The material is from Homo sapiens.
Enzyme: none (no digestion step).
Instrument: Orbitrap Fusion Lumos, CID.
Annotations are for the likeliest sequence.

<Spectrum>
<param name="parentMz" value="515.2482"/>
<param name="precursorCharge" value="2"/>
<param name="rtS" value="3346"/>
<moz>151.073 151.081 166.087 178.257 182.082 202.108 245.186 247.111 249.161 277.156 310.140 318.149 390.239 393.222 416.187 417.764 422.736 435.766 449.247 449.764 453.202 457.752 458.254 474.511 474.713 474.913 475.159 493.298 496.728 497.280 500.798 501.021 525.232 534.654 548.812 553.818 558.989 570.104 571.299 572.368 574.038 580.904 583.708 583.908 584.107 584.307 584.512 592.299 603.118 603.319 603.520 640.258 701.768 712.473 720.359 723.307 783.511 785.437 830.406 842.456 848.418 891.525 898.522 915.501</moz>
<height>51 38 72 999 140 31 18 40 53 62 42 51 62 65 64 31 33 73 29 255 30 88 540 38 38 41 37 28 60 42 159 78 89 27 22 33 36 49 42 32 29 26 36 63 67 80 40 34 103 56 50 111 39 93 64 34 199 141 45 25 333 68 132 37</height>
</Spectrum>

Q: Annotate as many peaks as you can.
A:
| m/z | ion |
|---|---|
| 182.08 | y(1) |
| 310.14 | y(2) |
| 525.23 | y(5) |
| 640.26 | y(6) |
| 277.16 | b(2) |
| 390.24 | b(3) |
| 592.30 | b(5) |
| 720.36 | b(7) |
| 848.42 | b(8) |
| 830.41 | b(8)-H2O |
| 249.16 | a(2) |

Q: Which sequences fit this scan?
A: YLIDSGAQY
Match confidence: near certain, 99%
Competing matches: -
Looks chimeric with: VM[+15.9949]APRTLLL [z=2] - y(2) 245.19, b(2) 247.11, b(3) 318.15, y(6) 712.47, y(7) 783.51, b(7) 785.44, b(8) 898.52